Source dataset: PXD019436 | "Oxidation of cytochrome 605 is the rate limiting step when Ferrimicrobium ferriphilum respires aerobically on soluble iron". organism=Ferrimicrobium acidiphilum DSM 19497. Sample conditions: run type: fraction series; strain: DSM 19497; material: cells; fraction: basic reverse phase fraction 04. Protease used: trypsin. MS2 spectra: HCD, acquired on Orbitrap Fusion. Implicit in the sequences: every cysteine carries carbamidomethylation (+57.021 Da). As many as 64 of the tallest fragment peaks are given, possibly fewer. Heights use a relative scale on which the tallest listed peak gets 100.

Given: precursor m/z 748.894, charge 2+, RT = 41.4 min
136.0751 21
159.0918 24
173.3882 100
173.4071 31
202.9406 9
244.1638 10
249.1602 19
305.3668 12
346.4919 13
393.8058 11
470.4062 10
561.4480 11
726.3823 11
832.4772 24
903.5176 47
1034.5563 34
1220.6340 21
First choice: LYWMAADAITITK, highly likely
Modified residues: none; Monoisotopic mass: 1495.7745 Da; Bond coverage: 4 of 12; Source protein: Transport permease protein (drrB, A0A0D8FX84); Species: Ferrimicrobium acidiphilum
Marked peaks:
903.5176  y9
1034.5563  y10
159.0918  immonium W
832.4772  y8
136.0751  immonium Y
1220.6340  y11
249.1602  a2